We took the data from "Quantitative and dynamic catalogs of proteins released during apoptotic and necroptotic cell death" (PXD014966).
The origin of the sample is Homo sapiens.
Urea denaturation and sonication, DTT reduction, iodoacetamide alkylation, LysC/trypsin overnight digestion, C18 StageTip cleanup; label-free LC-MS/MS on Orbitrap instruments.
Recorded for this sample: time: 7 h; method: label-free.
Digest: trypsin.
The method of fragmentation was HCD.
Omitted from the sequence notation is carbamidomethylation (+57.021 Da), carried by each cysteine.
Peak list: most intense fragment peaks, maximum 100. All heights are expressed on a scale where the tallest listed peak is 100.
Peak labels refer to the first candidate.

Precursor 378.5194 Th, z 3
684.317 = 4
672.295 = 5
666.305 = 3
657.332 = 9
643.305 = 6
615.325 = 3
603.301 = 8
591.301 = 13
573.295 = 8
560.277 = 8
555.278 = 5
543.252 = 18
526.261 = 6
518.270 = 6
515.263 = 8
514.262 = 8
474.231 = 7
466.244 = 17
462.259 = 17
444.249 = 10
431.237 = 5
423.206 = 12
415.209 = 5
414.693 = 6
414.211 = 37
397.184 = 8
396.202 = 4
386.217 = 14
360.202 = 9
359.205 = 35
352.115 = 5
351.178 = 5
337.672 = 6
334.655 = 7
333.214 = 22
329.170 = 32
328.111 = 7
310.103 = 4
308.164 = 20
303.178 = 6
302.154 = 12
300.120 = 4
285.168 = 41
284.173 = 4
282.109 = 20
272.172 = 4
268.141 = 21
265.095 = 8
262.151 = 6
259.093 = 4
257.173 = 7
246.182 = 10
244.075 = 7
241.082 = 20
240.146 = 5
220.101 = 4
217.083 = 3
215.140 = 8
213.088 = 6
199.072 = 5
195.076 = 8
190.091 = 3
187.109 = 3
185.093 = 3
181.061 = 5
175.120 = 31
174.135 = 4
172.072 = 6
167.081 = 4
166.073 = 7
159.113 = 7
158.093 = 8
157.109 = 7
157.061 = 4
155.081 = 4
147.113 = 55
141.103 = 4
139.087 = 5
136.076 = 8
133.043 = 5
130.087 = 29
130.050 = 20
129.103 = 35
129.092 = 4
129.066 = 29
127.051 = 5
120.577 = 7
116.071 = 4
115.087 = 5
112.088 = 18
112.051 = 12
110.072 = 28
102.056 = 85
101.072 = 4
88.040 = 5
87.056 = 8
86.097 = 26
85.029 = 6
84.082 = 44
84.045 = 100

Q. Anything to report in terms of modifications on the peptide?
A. No.

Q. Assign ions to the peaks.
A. Imm-E-H2O at 84.045, Imm-E at 102.056, y1 at 147.113, Imm-K-NH3 at 84.082, b2 at 285.168, b3 at 414.211, y1-H2O at 129.103, y1-NH3 at 130.087, y3 at 333.214, b2-NH3 at 268.141, Imm-R-NH3 at 112.088, b4 at 543.252, y4 at 462.259, a3 at 386.217, y5 at 591.301, y2 at 246.182, y4-H2O at 444.249, y5-H2O at 573.295, b3-NH3 at 397.184, a2 at 257.173, b5 at 672.295, Imm-Q at 101.072, b3-H2O at 396.202

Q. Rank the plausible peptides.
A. RQEEEESVK
Match confidence: 99%
Other possibilities: none found

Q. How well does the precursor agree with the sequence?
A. Calculated m/z: 378.5193; error: +0.3 ppm.

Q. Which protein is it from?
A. YTH domain-containing family protein 2 (YTHDF2, Q9Y5A9), residues 563 to 571.